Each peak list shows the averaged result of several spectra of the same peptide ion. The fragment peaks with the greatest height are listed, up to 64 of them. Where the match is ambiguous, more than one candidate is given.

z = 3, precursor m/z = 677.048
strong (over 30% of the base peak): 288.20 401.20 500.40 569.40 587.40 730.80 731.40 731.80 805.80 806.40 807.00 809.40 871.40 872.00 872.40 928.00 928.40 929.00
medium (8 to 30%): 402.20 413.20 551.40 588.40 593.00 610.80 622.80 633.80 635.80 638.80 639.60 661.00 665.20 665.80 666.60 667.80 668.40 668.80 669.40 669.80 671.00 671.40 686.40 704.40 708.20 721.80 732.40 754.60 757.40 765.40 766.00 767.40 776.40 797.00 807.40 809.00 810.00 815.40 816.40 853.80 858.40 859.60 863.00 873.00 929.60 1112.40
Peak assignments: 288.20 is y2, 401.20 is y3, 500.40 is y4, 587.40 is y5, 686.40 is y6, 757.40 is y7, 730.80 is y14++, 809.40 is y16++, 858.40 is y17++, 413.20 is b4, 569.40 is b6, 754.60 is b8, 765.40 is b16++, 815.40 is b17++, 871.40 is b18++, 928.00 is b19++, 551.40 is b6-H2O or y10-H2O++, 721.80 is b15++ or y14-H2O++, 671.40 is precursor-H2O+++, 402.20 is y3 13C, 588.40 is y5 13C
Matches:
  VTIVGVGQVGMAC(cam)AVSVLLR | 0.99
Elemental formula: C88H157N25O25S2
Calculated mass: 2028.1224 Da
Intensity explained: 39%
Backbone bonds with an ion: 11 of 19
Organism: Danio rerio

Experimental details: Sample origin: Danio rerio. Method used for fragmentation: CID. MS2 resolution: low (0.5 m/z tolerance).